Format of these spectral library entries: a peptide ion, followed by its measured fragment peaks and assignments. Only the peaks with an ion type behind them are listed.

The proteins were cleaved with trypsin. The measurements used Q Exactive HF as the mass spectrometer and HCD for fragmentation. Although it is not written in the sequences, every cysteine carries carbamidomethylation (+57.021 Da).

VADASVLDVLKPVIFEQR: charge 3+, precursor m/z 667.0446
pk 120.081 17 = immonium F
pk 143.117 76 = a2
pk 158.091 5 = y1-17
pk 159.076 10 = internal-AS
pk 159.112 7 = internal-SV-28
pk 169.133 5 = internal-PV-28
pk 171.112 45 = b2
pk 175.118 18 = y1
pk 185.164 5 = internal-VL-28
pk 187.071 12 = internal-AD
pk 187.107 12 = internal-SV
pk 197.127 8 = internal-PV
pk 213.159 4 = internal-VL
pk 215.101 4 = internal-DV
pk 242.185 9 = internal-LK
pk 249.122 7 = internal-FE-28
pk 256.091 14 = internal-DAS-18
pk 258.108 6 = internal-EQ
pk 258.143 11 = a3
pk 274.102 12 = internal-DAS
pk 277.117 11 = internal-FE
pk 286.139 34 = b3
pk 300.190 4 = internal-SVL
pk 303.176 18 = y2
pk 328.185 22 = internal-VLD
pk 373.172 7 = internal-DASV
pk 415.217 9 = internal-SVLD
pk 426.196 9 = b5-18
pk 444.206 4 = b5
pk 508.796 6 = y8^2
pk 579.284 6 = y4
pk 692.372 9 = y5
pk 728.925 10 = y12^2
pk 778.464 4 = y13^2
pk 821.978 11 = y14^2
pk 857.502 7 = y15^2
pk 888.490 100 = y7
pk 915.009 19 = y16^2
pk 950.526 12 = y17^2
pk 1016.585 32 = y8
pk 1129.668 27 = y9
pk 1228.739 10 = y10
pk 1343.761 15 = y11
pk 1456.846 9 = y12
Confidence: 99%

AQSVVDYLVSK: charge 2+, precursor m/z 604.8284
pk 101.071 6 = immonium Q
pk 129.102 19 = y1-18
pk 130.086 7 = y1-17
pk 136.075 19 = immonium Y
pk 147.112 15 = y1
pk 159.112 18 = internal-SV-28
pk 172.107 11 = a2
pk 183.075 86 = b2-17
pk 187.107 20 = internal-SV
pk 200.102 100 = b2
pk 215.101 4 = internal-VD
pk 216.133 8 = y2-18
pk 234.144 45 = y2
pk 249.159 4 = internal-YL-28
pk 251.100 4 = internal-DY-28
pk 269.123 41 = b3-18
pk 270.104 7 = b3-17
pk 277.153 9 = internal-YL
pk 279.096 12 = internal-DY
pk 286.176 4 = internal-SVV
pk 287.133 22 = b3
pk 314.169 6 = internal-VVD
pk 333.211 29 = y3
pk 368.191 9 = b4-18
pk 378.164 21 = internal-VDY
pk 392.179 20 = internal-DYL
pk 401.201 11 = internal-SVVD
pk 446.295 15 = y4
pk 463.253 6 = internal-YLVS
pk 477.232 4 = internal-VVDY
pk 491.247 22 = internal-VDYL
pk 609.357 19 = y5
pk 724.384 22 = y6
pk 823.452 32 = y7
pk 922.519 11 = y8
pk 1009.551 39 = y9
pk 1120.581 4 = y10-17
Confidence: 99%

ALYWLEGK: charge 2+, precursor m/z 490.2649
pk 129.102 13 = y1-18
pk 130.086 5 = y1-17
pk 136.075 89 = immonium Y
pk 147.112 9 = y1
pk 157.133 100 = a2
pk 159.091 14 = immonium W
pk 185.128 24 = b2
pk 186.122 5 = y2-18
pk 187.107 2 = y2-17
pk 204.134 35 = y2
pk 215.138 2 = internal-LE-28
pk 243.132 3 = internal-LE
pk 249.159 5 = internal-LY-28
pk 272.175 7 = internal-WL-28
pk 277.155 1 = internal-LY
pk 300.172 6 = internal-WL
pk 315.165 26 = y3-18
pk 322.154 17 = internal-YW-28
pk 333.175 23 = y3
pk 348.189 2 = b3
pk 350.149 28 = internal-YW
pk 398.204 1 = y6^2
pk 428.248 1 = y4-18
pk 429.211 4 = internal-WLE
pk 446.259 32 = y4
pk 463.232 8 = internal-LYW
pk 486.232 1 = internal-WLEG
pk 592.274 2 = internal-YWLE
pk 615.315 1 = y5-17
pk 632.338 25 = y5
pk 795.399 23 = y6
pk 908.491 1 = y7
Confidence: 99%

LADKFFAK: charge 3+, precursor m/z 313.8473
pk 101.107 3 = immonium K
pk 120.081 35 = immonium F
pk 129.102 100 = y1-18
pk 130.086 35 = y1-17
pk 147.112 36 = y1
pk 157.133 11 = a2
pk 159.076 11 = internal-AD-28
pk 185.128 2 = b2
pk 187.071 6 = internal-AD
pk 191.117 4 = internal-FA-28
pk 200.138 6 = y2-18
pk 201.123 2 = y2-17
pk 218.149 29 = y2
pk 219.112 2 = internal-FA
pk 244.128 8 = internal-DK
pk 267.148 10 = internal-FF-28
pk 276.171 2 = internal-KF
pk 295.143 11 = internal-FF
pk 308.169 2 = precursor-17^3
pk 312.180 7 = y5-17^2
pk 320.694 5 = y5^2
pk 365.217 16 = y3
pk 366.179 3 = internal-FFA
pk 369.694 2 = y6-17^2
pk 378.206 6 = y6^2
pk 391.196 4 = internal-DKF
pk 413.724 4 = y7^2
pk 423.236 2 = internal-KFF
pk 462.232 7 = internal-ADKF
pk 494.276 3 = y4-18
pk 512.285 22 = y4
pk 538.262 2 = internal-DKFF
pk 640.380 7 = y5
pk 755.404 5 = y6
Confidence: 99%

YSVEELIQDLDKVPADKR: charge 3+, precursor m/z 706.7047
pk 101.071 5 = immonium Q
pk 102.055 4 = immonium E
pk 136.075 100 = immonium Y
pk 159.112 7 = internal-SV-28
pk 175.118 31 = y1
pk 187.107 5 = internal-SV
pk 199.180 29 = internal-LI-28
pk 201.122 12 = internal-VE-28
pk 215.138 6 = internal-EL-28
pk 223.107 32 = a2
pk 227.174 14 = internal-LI
pk 229.117 10 = internal-VE
pk 233.091 16 = b2-18
pk 242.148 3 = internal-IQ
pk 243.132 7 = internal-EL
pk 244.091 5 = internal-QD
pk 251.101 25 = b2
pk 259.091 11 = internal-EE
pk 303.213 73 = y2
pk 316.150 4 = internal-SVE
pk 332.159 13 = b3-18
pk 357.176 5 = internal-IQD
pk 358.158 7 = internal-VEE
pk 372.175 8 = internal-EEL
pk 445.190 3 = internal-SVEE
pk 471.243 4 = internal-VEEL
pk 586.329 39 = y5
pk 634.331 5 = y11-17^2
pk 642.844 5 = y11^2
pk 685.399 9 = y6
pk 699.390 10 = y12^2
pk 755.930 11 = y13^2
pk 813.494 10 = y7
pk 820.451 13 = y14^2
pk 884.971 15 = y15^2
pk 885.475 17 = y15^2 isotope
pk 928.521 7 = y8
pk 934.507 10 = y16^2
pk 978.024 10 = y17^2
pk 1041.600 6 = y9
pk 1156.628 7 = y10
pk 1284.680 8 = y11
Confidence: 99%

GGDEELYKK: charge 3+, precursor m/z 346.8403
pk 101.107 3 = immonium K
pk 102.055 29 = immonium E
pk 115.050 30 = b2
pk 129.102 100 = y1-18
pk 130.086 26 = y1-17
pk 136.075 46 = immonium Y
pk 147.112 37 = y1
pk 230.076 5 = b3
pk 257.196 7 = y2-18
pk 258.180 4 = y2-17
pk 275.206 27 = y2
pk 331.695 11 = y5-18^2
pk 374.118 9 = internal-DEE
pk 396.216 28 = y6-18^2
pk 438.270 21 = y3
pk 462.736 8 = y7^2
pk 551.354 15 = y4
pk 662.383 4 = y5-18
pk 680.395 14 = y5
pk 809.437 4 = y6
Confidence: 99%